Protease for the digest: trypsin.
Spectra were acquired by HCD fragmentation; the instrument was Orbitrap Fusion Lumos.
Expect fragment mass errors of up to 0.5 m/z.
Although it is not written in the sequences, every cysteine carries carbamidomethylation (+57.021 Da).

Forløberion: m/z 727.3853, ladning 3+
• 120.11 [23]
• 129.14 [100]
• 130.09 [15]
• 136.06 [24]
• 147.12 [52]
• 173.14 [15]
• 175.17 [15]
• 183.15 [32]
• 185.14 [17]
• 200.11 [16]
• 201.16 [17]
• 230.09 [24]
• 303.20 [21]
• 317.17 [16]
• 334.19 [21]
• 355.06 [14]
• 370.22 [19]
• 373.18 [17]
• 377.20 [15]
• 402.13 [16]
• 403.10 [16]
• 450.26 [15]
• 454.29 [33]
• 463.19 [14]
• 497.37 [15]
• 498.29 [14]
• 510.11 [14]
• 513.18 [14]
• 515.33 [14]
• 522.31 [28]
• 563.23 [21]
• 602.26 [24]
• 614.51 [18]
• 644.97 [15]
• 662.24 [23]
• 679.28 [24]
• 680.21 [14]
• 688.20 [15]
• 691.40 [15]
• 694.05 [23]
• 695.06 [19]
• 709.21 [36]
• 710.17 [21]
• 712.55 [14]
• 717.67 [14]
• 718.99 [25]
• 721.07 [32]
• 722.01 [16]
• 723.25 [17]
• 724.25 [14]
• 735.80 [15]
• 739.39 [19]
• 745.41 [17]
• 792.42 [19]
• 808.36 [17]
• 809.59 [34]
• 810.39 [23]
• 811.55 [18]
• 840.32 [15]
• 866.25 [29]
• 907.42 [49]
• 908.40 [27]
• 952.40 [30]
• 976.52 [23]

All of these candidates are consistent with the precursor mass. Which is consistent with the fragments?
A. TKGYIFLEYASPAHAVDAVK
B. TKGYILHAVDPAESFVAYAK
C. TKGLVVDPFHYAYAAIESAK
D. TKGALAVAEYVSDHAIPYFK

A, which is TKGYIFLEYASPAHAVDAVK. Counting the matched b and y ions gives 20 for A, 6 for B, 3 for C and 5 for D.

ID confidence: 0.99
Fragment annotation: 129.14 y1-H2O+ | 147.12 y1+ | 907.42 y9+ | 809.59 y15++ | 454.29 y9++ | 952.40 b8+ | 908.40 y9+ iso1 | 230.09 b2+ | 602.26 y6+ | 679.28 y13++ | 136.06 Imm-Y | 810.39 y8+ | 120.11 Imm-F | 563.23 b5+ | 370.22 y7++ | 739.39 y7+ | 317.17 y3+ | 735.80 y14++ | 450.26 b4+